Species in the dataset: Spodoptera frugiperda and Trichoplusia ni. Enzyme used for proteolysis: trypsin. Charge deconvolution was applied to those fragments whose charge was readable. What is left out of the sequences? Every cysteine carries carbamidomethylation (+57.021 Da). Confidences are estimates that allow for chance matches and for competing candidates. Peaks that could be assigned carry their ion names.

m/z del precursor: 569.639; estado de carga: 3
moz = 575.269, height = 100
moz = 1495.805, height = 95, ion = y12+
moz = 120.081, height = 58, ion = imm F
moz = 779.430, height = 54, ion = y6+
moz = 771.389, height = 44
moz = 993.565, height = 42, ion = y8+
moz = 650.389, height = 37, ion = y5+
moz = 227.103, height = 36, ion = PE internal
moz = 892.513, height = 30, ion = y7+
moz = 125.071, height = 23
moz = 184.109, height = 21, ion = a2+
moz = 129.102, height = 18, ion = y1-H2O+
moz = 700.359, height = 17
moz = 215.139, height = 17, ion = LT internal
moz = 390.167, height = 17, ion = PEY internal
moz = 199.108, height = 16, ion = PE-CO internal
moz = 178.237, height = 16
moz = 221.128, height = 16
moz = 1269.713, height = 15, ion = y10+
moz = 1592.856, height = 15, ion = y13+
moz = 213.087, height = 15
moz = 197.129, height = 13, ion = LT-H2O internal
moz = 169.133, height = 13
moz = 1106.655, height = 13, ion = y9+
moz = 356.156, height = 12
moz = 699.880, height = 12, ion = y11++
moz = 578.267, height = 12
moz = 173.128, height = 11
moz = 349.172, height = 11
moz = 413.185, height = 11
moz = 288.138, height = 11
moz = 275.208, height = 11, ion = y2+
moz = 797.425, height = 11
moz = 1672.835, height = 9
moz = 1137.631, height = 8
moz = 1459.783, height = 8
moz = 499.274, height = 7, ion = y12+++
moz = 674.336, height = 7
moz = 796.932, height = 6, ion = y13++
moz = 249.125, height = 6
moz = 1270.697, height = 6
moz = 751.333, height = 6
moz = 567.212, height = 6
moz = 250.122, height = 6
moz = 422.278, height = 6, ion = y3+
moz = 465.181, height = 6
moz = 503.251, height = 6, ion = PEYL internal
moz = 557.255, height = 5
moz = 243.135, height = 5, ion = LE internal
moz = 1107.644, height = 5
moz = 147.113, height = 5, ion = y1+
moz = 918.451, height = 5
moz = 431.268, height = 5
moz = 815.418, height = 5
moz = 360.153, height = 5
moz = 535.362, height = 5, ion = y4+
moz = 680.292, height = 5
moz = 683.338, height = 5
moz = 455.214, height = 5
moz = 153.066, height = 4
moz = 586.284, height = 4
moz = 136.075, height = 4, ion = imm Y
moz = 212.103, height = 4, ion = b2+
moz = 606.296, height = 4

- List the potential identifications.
  NPPEYLTLEDLFKK
Chance of being right: 99%